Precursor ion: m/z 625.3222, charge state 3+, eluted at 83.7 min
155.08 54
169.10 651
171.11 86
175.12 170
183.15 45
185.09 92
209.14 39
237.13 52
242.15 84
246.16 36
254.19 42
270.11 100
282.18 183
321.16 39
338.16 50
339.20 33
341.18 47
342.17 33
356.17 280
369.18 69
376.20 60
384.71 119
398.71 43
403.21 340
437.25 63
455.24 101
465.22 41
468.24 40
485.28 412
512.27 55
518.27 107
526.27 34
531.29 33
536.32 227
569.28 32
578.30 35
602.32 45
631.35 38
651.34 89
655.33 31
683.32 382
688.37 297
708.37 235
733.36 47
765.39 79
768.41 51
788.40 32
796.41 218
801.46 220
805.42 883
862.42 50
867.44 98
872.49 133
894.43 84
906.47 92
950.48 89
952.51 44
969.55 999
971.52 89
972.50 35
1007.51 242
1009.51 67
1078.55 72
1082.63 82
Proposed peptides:
- AFHVGGNIATTPGDVVYR	99%
Modifications: none | Formula: C84H128N24O25 | Calculated monoisotopic mass: 1872.9482 Da | Precursor mass error: -1.9 ppm | Protein: Poly(3-hydroxyalkanoate) polymerase (phaC, Q5LTW8) | Taxon: Ruegeria pomeroyi | Precursor neutral mass: 1872.945 Da | Residues whose order the peaks leave open: A1-H3, V16-Y17
Ion assignments:
155.08 54 internal PG
169.10 651 ?
171.11 86 ?
175.12 170 y1
183.15 45 ?
185.09 92 ?
209.14 39 internal HV-CO
237.13 52 internal HV
242.15 84 ?
246.16 36 ?
254.19 42 ?
270.11 100 internal PGD
282.18 183 ?
321.16 39 y2-NH3
338.16 50 b3-H2O
339.20 33 ?
341.18 47 ?
342.17 33 ?
356.17 280 b3
369.18 69 internal PGDV
376.20 60 ?
384.71 119 ?
398.71 43 b8^2+
403.21 340 y7^2+
437.25 63 y3
455.24 101 b4
465.22 41 ?
468.24 40 internal PGDVV
485.28 412 ?
512.27 55 ?
518.27 107 ?
526.27 34 b11-H2O^2+
531.29 33 ?
536.32 227 y4
569.28 32 b6
578.30 35 ?
602.32 45 ?
631.35 38 ?
651.34 89 y5
655.33 31 a7
683.32 382 b7
688.37 297 ?
708.37 235 y6
733.36 47 ?
765.39 79 ?
768.41 51 a8
788.40 32 y7-NH3
796.41 218 b8
801.46 220 ?
805.42 883 y7
862.42 50 ?
867.44 98 b9
872.49 133 ?
894.43 84 ?
906.47 92 y8
950.48 89 b10-H2O
952.51 44 ?
969.55 999 ?
971.52 89 ?
972.50 35 ?
1007.51 242 y9
1009.51 67 ?
1078.55 72 y10
1082.63 82 ?

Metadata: Species listed for the study: Alteromonas macleodii and Ruegeria pomeroyi DSS-3. The sample: strain: DSS-3; material: cells; medium: acetate. Digest: trypsin. Spectrometer: Orbitrap Fusion.